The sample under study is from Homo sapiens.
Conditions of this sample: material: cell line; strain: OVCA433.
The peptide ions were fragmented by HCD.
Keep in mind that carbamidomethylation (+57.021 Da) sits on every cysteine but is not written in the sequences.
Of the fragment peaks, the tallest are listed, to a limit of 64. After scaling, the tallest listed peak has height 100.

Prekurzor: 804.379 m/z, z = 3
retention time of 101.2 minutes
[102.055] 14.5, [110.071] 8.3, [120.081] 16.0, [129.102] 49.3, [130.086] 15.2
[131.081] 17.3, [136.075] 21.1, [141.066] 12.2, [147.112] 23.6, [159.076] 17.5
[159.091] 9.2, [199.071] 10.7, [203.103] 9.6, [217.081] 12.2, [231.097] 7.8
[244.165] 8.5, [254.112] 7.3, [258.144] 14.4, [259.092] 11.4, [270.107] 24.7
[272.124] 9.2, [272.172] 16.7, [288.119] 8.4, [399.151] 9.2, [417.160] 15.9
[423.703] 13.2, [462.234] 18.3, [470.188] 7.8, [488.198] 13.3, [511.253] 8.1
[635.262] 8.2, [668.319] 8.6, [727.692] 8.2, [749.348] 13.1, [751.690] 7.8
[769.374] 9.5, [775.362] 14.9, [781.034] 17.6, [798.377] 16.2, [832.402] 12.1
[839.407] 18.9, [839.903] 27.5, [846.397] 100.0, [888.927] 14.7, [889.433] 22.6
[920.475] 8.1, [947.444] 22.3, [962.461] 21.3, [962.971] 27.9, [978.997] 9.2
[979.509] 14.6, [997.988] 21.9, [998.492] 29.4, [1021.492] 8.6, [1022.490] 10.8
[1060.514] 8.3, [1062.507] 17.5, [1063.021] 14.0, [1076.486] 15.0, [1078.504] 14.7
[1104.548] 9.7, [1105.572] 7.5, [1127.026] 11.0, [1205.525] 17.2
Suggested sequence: ASEEAFVKESKEETPGTEWEK
P(correct): 0.99
Mods: none
Explained intensity: 79%
From protein: Clathrin light chain B (CLTB, P09497)
Residues: 174-194
Precursor neutral mass: 2410.115 Da
Order not fixed by the main ion series: A1-S2, E9-S10, G16-E18, W19-E20
Fragment matches:
- y1, 147.112
- y3, 462.234
- y6, 749.348
- y7, 846.397
- y7²⁺, 423.703
- y8, 947.444
- y9, 1076.486
- y10, 1205.525
- y13²⁺, 775.362
- y14²⁺, 839.407
- y15²⁺, 888.927
- y16²⁺, 962.461
- y17²⁺, 997.988
- y18²⁺, 1062.507
- y19²⁺, 1127.026
- y19³⁺, 751.690
- b2, 159.076
- b3, 288.119
- b4, 417.160
- b5, 488.198
- b6, 635.262
- b10, 1078.504
- b12²⁺, 668.319
- y1-H2O, 129.102
- y1-NH3, 130.086
- y2-H2O, 258.144
- b2-H2O, 141.066
- b3-H2O, 270.107
- b4-H2O, 399.151
- b5-H2O, 470.188
- a2, 131.081
- precursor-H2O³⁺, 798.377
- int(SE-H2O), 199.071
- int(ET-CO), 203.103
- int(SE), 217.081
- int(ET), 231.097
- int(EE), 259.092
- Imm-E, 102.055
- Imm-F, 120.081
- Imm-W, 159.091
- y14²⁺ 13C, 839.903
- y15²⁺ 13C, 889.433
- y16²⁺ 13C, 962.971
- y17²⁺ 13C, 998.492